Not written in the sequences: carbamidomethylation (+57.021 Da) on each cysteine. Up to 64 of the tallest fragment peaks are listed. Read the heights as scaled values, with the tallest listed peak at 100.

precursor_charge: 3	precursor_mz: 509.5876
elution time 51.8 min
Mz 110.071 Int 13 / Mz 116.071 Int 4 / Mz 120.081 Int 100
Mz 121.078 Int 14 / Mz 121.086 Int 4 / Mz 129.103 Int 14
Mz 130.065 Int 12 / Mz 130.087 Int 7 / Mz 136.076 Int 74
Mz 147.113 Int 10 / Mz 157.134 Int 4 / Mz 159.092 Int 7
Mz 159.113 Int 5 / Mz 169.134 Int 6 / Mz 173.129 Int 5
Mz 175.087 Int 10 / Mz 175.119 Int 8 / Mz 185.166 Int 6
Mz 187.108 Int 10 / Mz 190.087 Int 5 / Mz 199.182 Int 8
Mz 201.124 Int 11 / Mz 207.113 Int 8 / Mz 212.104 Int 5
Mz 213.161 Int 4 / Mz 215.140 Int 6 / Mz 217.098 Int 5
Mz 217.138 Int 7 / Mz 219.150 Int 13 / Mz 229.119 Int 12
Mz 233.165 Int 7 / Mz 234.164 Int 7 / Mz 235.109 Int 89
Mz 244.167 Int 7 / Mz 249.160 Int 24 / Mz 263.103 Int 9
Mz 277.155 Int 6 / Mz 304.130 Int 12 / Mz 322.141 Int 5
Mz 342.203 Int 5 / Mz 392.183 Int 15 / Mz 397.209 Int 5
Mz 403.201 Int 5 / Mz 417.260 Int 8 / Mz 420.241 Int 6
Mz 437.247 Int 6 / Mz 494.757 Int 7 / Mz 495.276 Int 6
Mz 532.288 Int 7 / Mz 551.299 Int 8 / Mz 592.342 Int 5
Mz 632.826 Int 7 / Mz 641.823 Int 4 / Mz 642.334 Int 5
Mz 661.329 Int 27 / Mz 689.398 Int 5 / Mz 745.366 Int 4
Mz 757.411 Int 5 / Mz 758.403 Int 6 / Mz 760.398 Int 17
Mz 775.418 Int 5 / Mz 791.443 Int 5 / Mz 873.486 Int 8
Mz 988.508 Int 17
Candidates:
* DFYLDLVEDNRK	firm, 99%
Modified residues: none; Molecular formula: C68H103N17O23; Calculated monoisotopic mass: 1525.7413 Da; Error: -0.2 ppm; Cleavages seen: 9 of 11
Peak assignments: 147.113 y1 | 417.260 y3 | 532.288 y4 | 661.329 y5 | 760.398 y6 | 873.486 y7 | 437.247 y7^2 | 988.508 y8 | 494.757 y8^2 | 551.299 y9^2 | 632.826 y10^2 | 263.103 b2 | 129.103 y1-H2O | 130.087 y1-NH3 | 235.109 a2 | 185.166 int. LV-CO | 201.124 int. LD-CO | 213.161 int. LV | 229.119 int. LD | 249.160 int. YL-CO | 277.155 int. YL | 342.203 int. LDL | 392.183 int. YLD | 120.081 Imm-F | 136.076 Imm-Y | 121.086 Imm-F M+1

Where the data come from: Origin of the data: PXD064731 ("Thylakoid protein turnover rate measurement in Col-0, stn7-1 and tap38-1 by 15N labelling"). Sample origin: Arabidopsis thaliana. The study asks how state transitions affect thylakoid protein turnover in Arabidopsis. In vivo 15N labelling was used to measure turnover rates in wild type Col-0 and in stn7-1 and tap38-1 knockout mutants, which are locked in State I and State II respectively. Only two wild-type runs, at labelling time points T0 and T1, are present here. Thylakoid proteins reduced (TCEP), alkylated (iodoacetamide), trypsin in-solution digest, C18 desalting; nano-LC (Ultimate 3000, PepMap C18) on Orbitrap Exploris 240 with a long acetonitrile gradient; 15N metabolic labelling for turnover. Experimental condition: strain: Col-0; genotype: wild type; treatment: 15N metabolic labelling. Enzyme: trypsin. Fragmentation by HCD; spectra measured on Orbitrap Exploris 240.